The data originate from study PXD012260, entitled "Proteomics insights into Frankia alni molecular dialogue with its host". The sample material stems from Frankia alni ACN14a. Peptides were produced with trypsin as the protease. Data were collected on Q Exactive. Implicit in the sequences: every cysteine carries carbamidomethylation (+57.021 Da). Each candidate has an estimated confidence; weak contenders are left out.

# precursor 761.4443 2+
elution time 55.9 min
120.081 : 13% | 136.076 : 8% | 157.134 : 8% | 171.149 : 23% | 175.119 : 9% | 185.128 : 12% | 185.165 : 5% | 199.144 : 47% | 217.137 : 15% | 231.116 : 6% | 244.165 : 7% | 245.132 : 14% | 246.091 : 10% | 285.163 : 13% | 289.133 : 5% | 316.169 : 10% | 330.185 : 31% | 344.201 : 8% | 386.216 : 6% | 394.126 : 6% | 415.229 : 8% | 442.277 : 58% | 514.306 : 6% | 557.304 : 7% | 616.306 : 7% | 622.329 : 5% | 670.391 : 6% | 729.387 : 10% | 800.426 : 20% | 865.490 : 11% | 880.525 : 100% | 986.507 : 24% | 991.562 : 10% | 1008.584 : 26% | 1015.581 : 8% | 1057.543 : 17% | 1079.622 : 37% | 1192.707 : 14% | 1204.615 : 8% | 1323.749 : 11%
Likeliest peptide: VVMLAQPLLDGPIR (confidence 0.99)
Theoretical neutral mass: 1520.8749 Da | Precursor mass error: -0.5 ppm | Explained intensity: 71% | Backbone bonds with an ion: 9 of 13 | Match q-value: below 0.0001 | Source protein: Proteasome-associated ATPase (arc, Q0RLU1) | Location: 195-208 | Order not shown by the fragments: P7-L8, G11-I13
Interpreted peaks: 880.53 is y8, 442.28 is y4, 199.14 is b2, 1079.62 is y10, 330.19 is b3, 1008.58 is y9, 171.15 is a2, 217.14 is int ML-28, 245.13 is int ML, 1192.71 is y11, 185.13 is int LA, 1323.75 is y12, 991.56 is y9-17, 316.17 is int MLA, 175.12 is y1, 157.13 is int LA-28, 344.20 is int VML, 557.30 is y5, 231.12 is int VM, 514.31 is b5, 670.39 is y6
Probably co-isolated: GMGAFAWALTEGGPR/2 at m/z 760.87, with 246.09 is b3, 386.22 is y4, 616.31 is y6, 729.39 is y7, 800.43 is y8, 986.51 is y9, 1057.54 is y10, 1204.62 is y11